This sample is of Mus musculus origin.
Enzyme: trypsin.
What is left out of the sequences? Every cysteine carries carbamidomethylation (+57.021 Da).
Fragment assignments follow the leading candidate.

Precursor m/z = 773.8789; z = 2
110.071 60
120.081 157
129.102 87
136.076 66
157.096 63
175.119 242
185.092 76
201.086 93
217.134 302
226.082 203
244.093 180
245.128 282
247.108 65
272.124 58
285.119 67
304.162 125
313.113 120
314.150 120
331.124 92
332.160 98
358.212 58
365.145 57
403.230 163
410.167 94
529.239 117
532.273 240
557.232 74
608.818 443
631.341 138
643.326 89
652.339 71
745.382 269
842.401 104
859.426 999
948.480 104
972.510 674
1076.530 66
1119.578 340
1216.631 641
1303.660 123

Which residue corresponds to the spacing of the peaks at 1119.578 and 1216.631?
It works out to 97.053, which fits proline (P) (residue mass 97.053).

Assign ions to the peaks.
175.12 y(1) | 304.16 y(2) | 403.23 y(3) | 532.27 y(4) | 631.34 y(5) | 745.38 y(6) | 859.43 y(7) | 972.51 y(8) | 1119.58 y(9) | 1216.63 y(10) | 608.82 y(10)++ | 1303.66 y(11) | 652.34 y(11)++ | 244.09 b(2) | 331.12 b(3) | 842.40 y(7)-NH3 | 643.33 y(11)-H2O++ | 226.08 b(2)-H2O | 313.11 b(3)-H2O | 410.17 b(4)-H2O | 557.23 b(5)-H2O | 157.10 int SP-CO | 185.09 int SP | 217.13 int PF-CO | 245.13 int PF | 314.15 int SPF-H2O | 332.16 int SPF | 358.21 int PFI | 120.08 F immonium

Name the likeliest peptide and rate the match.
ENSPFINNVEVER
P(correct): 99%

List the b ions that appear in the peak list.
b2 and b3.